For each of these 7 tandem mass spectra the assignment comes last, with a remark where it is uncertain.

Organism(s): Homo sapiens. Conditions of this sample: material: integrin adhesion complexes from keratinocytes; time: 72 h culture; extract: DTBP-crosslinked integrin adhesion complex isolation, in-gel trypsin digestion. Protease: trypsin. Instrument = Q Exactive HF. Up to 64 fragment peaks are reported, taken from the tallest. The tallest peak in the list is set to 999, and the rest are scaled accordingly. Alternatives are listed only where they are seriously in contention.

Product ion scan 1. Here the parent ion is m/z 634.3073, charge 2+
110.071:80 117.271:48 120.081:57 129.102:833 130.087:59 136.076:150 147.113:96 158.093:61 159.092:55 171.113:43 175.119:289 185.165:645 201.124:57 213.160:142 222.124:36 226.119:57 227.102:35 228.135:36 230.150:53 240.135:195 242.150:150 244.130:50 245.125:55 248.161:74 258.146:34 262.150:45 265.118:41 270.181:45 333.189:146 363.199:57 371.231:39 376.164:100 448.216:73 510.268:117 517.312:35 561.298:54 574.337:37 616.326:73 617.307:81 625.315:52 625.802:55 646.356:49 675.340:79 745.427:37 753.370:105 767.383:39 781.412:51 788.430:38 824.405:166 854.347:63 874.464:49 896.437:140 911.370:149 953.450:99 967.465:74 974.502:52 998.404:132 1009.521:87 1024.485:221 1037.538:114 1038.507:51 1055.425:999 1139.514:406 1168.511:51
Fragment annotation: no assignments
Best match: unidentified

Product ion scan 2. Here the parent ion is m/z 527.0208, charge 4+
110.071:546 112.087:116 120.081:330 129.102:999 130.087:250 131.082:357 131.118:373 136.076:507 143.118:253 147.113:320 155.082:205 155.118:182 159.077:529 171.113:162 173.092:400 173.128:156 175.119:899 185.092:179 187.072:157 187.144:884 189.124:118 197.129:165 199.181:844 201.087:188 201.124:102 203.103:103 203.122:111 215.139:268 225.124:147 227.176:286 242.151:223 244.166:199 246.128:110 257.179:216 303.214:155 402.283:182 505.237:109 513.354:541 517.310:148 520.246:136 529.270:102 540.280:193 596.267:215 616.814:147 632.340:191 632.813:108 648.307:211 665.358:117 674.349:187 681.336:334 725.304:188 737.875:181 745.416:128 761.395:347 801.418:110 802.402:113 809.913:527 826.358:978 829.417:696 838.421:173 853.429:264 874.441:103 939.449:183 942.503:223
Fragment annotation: 112.087 imm(R-NH3); 175.119 y1; 225.124 b2-NH3; 242.151 b2; 303.214 y2; 402.283 y3; 517.310 y4; 540.280 y13+++; 632.340 y5; 745.416 y6; 761.395 y12++; 809.913 y13++; 853.429 y14++
Best match: LQSASPSTRW(ox)TELDDVKR 0.65; alternatively something else 0.35

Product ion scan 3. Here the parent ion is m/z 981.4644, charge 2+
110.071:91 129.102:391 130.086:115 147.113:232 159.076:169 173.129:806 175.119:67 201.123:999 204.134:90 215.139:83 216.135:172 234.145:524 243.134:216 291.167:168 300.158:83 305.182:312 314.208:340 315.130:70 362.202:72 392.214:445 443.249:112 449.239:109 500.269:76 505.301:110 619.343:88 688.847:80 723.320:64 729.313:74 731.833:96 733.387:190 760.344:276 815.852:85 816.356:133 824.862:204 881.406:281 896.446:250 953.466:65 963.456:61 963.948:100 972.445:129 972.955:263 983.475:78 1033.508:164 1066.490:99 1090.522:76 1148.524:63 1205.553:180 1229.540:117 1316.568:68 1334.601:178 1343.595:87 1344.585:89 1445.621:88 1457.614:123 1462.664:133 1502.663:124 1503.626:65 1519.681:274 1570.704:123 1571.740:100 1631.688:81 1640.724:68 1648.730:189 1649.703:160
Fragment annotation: 110.071 imm(H); 129.102 y1-H2O; 130.086 y1-NH3; 147.113 y1; 159.076 int. SA; 173.129 a2; 201.123 b2; 215.139 int. LE-CO; 216.135 y2-H2O; 234.145 y2; 243.134 int. LE; 300.158 int. LEG; 305.182 y3; 314.208 b3; 315.130 int. EGQ; 392.214 y4; 443.249 b4; 500.269 b5; 505.301 y5; 619.343 y6; 723.320 y12-NH3++; 729.313 b12++; 731.833 y12++; 733.387 y7; 760.344 y13++; 815.852 y14-H2O++; 816.356 y14-NH3++; 824.862 y14++; 881.406 y15++; 896.446 y8; 972.445 p-H2O++; 972.955 p-NH3++; 1033.508 y9; 1066.490 b9; 1205.553 y10; 1229.540 b10; 1316.568 y11-H2O; 1334.601 y11; 1343.595 b11; 1445.621 y12-NH3; 1457.614 b12; 1462.664 y12; 1502.663 y13-NH3; 1519.681 y13; 1570.704 b13; 1631.688 y14-NH3; 1640.724 b14-NH3; 1648.730 y14
Best match: SLLEGQED(cam)HYNNLSASK 0.35; alternatively SLLEGQEDH(cam)YNNLSASK 0.30; alternatively something else 0.35
The doubt is over which residue is modified.

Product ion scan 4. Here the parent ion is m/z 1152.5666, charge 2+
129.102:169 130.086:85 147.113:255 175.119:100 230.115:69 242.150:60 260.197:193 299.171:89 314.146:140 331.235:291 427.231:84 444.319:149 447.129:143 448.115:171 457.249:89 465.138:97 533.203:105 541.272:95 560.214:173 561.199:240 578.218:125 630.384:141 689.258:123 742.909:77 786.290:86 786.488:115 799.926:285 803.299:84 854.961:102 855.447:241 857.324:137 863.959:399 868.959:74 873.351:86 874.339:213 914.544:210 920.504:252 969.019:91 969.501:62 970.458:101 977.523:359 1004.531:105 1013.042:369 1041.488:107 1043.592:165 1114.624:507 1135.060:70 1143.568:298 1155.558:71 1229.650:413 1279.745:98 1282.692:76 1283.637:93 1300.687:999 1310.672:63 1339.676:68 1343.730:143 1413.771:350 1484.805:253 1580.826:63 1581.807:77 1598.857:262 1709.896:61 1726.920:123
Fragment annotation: 129.102 y1-H2O; 130.086 y1-NH3; 147.113 y1; 242.150 int. LQ; 260.197 y2; 299.171 int. ANL; 314.146 int. QNA; 331.235 y3; 427.231 int. ANLQ; 444.319 y4; 447.129 b4-H2O; 448.115 b4-NH3; 465.138 b4; 560.214 b5-H2O; 561.199 b5-NH3; 630.384 y6; 689.258 b6-NH3; 742.909 y14++; 786.488 y7; 799.926 y15++; 803.299 b7-NH3; 854.961 y16-H2O++; 855.447 y16-NH3++; 863.959 y16++; 873.351 b8-H2O; 874.339 b8-NH3; 914.544 y8; 920.504 y17++; 977.523 y18++; 1004.531 y19-NH3++; 1013.042 y19++; 1043.592 y9; 1114.624 y10; 1143.568 p-H2O++; 1229.650 y11; 1300.687 y12; 1413.771 y13; 1484.805 y14; 1598.857 y15; 1709.896 y16-NH3; 1726.920 y16
Best match: QC(triox)ANLQNAIADAEQRGELALK 0.90

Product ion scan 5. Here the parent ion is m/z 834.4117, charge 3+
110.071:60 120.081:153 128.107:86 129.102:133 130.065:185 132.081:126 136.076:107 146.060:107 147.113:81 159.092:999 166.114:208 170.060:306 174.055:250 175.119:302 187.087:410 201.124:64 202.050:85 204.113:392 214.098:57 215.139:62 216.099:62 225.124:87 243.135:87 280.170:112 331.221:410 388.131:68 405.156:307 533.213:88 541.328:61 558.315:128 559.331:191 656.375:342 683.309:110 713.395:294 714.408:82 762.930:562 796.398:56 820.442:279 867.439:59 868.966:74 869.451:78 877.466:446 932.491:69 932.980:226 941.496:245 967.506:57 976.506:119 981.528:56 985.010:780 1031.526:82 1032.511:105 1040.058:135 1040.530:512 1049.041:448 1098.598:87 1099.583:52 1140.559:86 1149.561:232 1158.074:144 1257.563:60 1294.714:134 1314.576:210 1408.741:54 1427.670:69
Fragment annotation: 159.092 imm(W); 166.114 y2++; 175.119 y1; 201.124 int. SL; 216.099 int. QS; 280.170 y4++; 331.221 y2; 405.156 b2; 533.213 b3; 558.315 y9++; 559.331 y4; 656.375 y11++; 713.395 y12++; 762.930 y13++; 820.442 y14++; 877.466 y15++; 932.491 y16-H2O++; 932.980 y16-NH3++; 941.496 y16++; 976.506 y17-NH3++; 985.010 y17++; 1040.530 y18-NH3++; 1049.041 y18++; 1098.598 y9-NH3; 1149.561 y19-NH3++; 1158.074 y19++; 1294.714 y11-NH3
Best match: WW(diox)QSQNDVNPVSLQLDLDRR 0.85; alternatively something else 0.15

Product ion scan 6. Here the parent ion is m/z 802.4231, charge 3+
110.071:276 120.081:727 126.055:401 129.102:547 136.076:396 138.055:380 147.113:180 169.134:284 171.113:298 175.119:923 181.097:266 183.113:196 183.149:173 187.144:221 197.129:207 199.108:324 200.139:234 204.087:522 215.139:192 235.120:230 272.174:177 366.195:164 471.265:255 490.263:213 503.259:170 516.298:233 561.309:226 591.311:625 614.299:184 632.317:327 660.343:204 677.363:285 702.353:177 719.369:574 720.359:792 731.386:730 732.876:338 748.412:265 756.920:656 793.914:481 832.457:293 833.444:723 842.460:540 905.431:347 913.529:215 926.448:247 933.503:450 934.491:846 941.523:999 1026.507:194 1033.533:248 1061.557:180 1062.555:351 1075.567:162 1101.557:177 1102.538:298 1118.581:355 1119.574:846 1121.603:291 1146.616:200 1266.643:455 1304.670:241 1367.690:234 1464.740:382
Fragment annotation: 110.071 imm(H); 120.081 imm(F); 169.134 a2; 171.113 int. PT-CO; 175.119 y1; 181.097 int. PT-H2O; 187.144 int. TI-CO; 197.129 b2; 199.108 int. PT; 215.139 int. TI; 235.120 int. PH; 366.195 b7++; 471.265 b9++; 490.263 y4; 516.298 int. PHAPI; 561.309 b11-H2O++; 591.311 y5; 632.317 int. PTQPHA; 660.343 b6; 702.353 y6-NH3; 719.369 y6; 731.386 b7; 732.876 y13++; 832.457 y7; 913.529 a9; 933.503 y8; 941.523 b9; 1062.555 y9; 1101.557 y10-H2O; 1102.538 y10-NH3; 1119.574 y10; 1121.603 b11-H2O; 1266.643 y11; 1367.690 y12; 1464.740 y13
Best match: VPTQPHAPIPTFGQ(deam)TIQTTVDR 0.65; alternatively VPTQPHAPIPTFGQTIQ(deam)TTVDR 0.25
The doubt is over which residue is modified.

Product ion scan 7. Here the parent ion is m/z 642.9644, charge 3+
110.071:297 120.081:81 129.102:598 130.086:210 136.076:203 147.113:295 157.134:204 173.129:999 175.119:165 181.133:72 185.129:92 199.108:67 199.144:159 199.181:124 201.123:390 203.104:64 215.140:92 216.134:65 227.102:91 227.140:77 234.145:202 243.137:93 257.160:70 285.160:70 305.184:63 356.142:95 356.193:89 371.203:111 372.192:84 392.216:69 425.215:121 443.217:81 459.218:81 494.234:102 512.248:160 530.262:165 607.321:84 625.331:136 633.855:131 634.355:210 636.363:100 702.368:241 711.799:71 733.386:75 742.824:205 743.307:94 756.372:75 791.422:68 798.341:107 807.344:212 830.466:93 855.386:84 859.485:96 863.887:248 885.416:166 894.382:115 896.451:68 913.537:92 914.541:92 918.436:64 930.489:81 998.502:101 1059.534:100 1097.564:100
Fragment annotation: 110.071 imm(H); 129.102 y1-H2O; 130.086 y1-NH3; 136.076 imm(Y); 147.113 y1; 173.129 a2; 201.123 b2; 216.134 y2-H2O; 234.145 y2; 305.184 y3; 392.216 y4; 711.799 b12++; 733.386 y7; 742.824 y13++; 798.341 y14-H2O++; 807.344 y14++; 863.887 y15++; 894.382 b8; 896.451 y8
Best match: SLLEGQEDHYNNLSASK + a sodium ion in place of a proton (+21.982 Da) (site open) 0.90